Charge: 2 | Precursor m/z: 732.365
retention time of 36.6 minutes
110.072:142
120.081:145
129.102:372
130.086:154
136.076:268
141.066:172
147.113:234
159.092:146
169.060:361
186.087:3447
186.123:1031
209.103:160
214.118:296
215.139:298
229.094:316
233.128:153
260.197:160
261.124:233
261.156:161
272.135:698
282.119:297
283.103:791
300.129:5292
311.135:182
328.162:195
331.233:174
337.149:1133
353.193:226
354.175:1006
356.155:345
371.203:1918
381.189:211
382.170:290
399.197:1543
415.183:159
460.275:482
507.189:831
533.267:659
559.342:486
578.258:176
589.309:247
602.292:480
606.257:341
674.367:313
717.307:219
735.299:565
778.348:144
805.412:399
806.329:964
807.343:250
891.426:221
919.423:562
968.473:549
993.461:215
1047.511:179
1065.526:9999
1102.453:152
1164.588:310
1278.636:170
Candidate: ANNVPYMDVEALK, high, 99%
Modified residues: none; Molecular formula: C64H102N16O21S; Theoretical neutral mass: 1462.7126 Da; Precursor neutral mass: 1462.715 Da; Residues whose order the peaks leave open: A1-N2
Identified fragments: 147.113: y1, 260.197: y2, 331.233: y3, 460.275: y4, 559.342: y5, 674.367: y6, 805.412: y7, 968.473: y8, 1065.526: y9, 533.267: y9²⁺, 1164.588: y10, 1278.636: y11, 186.087: b2, 300.129: b3, 399.197: b4, 129.102: y1-H2O, 130.086: y1-NH3, 1047.511: y9-H2O, 169.060: b2-NH3, 282.119: b3-H2O, 283.103: b3-NH3, 381.189: b4-H2O, 382.170: b4-NH3, 272.135: a3, 371.203: a4, 186.123: internal-NV-CO, 214.118: internal-NV, 229.094: internal-NN, 233.128: internal-PY-CO, 261.124: internal-PY, 328.162: internal-NNV, 415.183: internal-DVEA, 507.189: internal-PYMD, 606.257: internal-PYMDV, 735.299: internal-PYMDVE, 136.076: imm(Y)

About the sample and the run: The origin of the sample is Nezara viridula. The sample: material: salivary glands; sex and stage: mature female; extract: soluble protein extract, trypsin digest. Peptides were produced with trypsin as the protease. The peptides were measured on Q Exactive Plus.